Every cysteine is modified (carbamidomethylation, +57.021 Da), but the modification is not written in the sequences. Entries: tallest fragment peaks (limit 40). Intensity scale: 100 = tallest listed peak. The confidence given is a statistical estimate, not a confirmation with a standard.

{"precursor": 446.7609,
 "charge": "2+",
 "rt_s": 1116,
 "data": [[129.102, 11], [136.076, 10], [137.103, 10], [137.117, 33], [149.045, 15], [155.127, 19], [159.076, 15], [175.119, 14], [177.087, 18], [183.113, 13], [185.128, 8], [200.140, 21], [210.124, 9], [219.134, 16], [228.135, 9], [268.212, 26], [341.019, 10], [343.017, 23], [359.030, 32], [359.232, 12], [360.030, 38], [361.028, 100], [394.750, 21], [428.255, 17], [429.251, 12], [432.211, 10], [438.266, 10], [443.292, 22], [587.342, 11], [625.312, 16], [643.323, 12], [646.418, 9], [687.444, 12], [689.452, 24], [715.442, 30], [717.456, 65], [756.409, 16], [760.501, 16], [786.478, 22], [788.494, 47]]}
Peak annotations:
| m/z | ion |
|---|---|
| 137.12 | y1-H2O+ |
| 155.13 | y1+ |
| 268.21 | y2+ |
| 625.31 | b5+ |
| 643.32 | y5+ |
| 756.41 | y6+ |
Proposed peptide: K(+8.01)LEMDLK(+8.01)
P(correct): 70%
Next best: none in contention
Measured neutral mass: 891.507 Da

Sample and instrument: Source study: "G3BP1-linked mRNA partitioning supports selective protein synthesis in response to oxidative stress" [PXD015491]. The sample is from Homo sapiens. Experimental condition: strain: PC-3; material: cells; extract: streptavidin pull-down of APEX-biotinylated proteins; silac mix: light empty-vector APEX control and heavy APEX-G3BP1. The enzyme used for digestion was trypsin. Acquisition: HCD on Orbitrap Fusion Lumos.